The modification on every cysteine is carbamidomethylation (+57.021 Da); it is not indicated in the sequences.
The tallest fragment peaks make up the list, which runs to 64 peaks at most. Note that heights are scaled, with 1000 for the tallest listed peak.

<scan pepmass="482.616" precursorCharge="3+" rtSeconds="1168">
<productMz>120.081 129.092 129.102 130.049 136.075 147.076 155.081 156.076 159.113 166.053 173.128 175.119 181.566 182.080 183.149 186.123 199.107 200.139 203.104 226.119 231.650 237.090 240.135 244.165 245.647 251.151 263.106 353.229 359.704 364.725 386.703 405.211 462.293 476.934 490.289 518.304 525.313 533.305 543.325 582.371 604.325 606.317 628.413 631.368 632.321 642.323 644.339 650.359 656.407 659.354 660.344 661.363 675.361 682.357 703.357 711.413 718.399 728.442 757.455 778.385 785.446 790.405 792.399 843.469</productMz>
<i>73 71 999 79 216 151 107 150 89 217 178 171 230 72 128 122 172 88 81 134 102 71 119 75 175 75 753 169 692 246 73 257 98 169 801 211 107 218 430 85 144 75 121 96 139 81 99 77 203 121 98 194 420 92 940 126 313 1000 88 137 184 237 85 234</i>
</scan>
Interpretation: RPVHIDPISRKQ
How sure: high, 99%
Share of listed intensity explained: 33%; Backbone bonds with an ion: 6 of 11; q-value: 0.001; Protein: RNA-binding protein 12B (RBM12B, Q8IXT5); Position in protein: 351-362; Termini: one end was not made by the enzyme; Stretches of unproven order: R1-V3, P7-I8, S9-K11
Identified fragments:
130.049  y1-17
147.076  y1
245.647  b4^2
353.229  b3
359.704  b6^2
364.725  y6^2
462.293  a4
490.289  b4
518.304  y4
582.371  internal PISRK
659.354  internal PVHIDP
711.413  y6-17
718.399  b6
728.442  y6
843.469  y7

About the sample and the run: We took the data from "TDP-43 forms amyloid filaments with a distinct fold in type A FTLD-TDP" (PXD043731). Organism of origin: Homo sapiens. Protein cleavage by chymotrypsin. The mass spectrometer used was Orbitrap Eclipse, with HCD as the fragmentation method.